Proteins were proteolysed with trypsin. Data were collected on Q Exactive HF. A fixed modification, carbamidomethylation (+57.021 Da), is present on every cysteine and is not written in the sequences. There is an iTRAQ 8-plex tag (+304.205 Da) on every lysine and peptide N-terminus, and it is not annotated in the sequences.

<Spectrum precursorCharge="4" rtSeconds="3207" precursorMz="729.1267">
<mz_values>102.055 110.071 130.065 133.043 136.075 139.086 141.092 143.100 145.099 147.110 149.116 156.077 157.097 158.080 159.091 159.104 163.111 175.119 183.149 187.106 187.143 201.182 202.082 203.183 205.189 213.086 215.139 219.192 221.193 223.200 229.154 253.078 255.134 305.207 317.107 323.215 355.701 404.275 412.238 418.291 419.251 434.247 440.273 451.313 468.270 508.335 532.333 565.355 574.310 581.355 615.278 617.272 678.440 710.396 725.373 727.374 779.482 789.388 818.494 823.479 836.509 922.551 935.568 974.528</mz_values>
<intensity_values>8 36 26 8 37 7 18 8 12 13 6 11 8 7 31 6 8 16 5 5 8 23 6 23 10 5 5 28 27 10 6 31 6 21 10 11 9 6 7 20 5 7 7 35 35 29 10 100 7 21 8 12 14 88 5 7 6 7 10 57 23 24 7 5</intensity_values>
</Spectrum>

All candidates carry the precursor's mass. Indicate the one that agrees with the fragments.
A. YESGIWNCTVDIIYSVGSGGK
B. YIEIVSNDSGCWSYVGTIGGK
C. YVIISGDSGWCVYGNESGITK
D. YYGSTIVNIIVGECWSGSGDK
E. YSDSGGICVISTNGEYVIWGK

B fits best. b and y ions matched: 4 for A, 12 for B, 2 for C, 4 for D and 3 for E.

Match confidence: confident
Fragment matches:
ion	m/z
y1	451.313
y2	508.335
y3	565.355
y4	678.440
y5	779.482
y6	836.509
y7	935.568
b1	468.270
b2	581.355
b3	710.396
b4	823.479
b5	922.551
y6-18	818.494
a1	440.273
VG internal	157.097
VS internal	187.106
TI-28 internal	187.143
SN internal	202.082
TI internal	215.139
SND internal	317.107
Imm-E	102.055
Imm-C(cam)	133.043
Imm-Y	136.075
Imm-W	159.091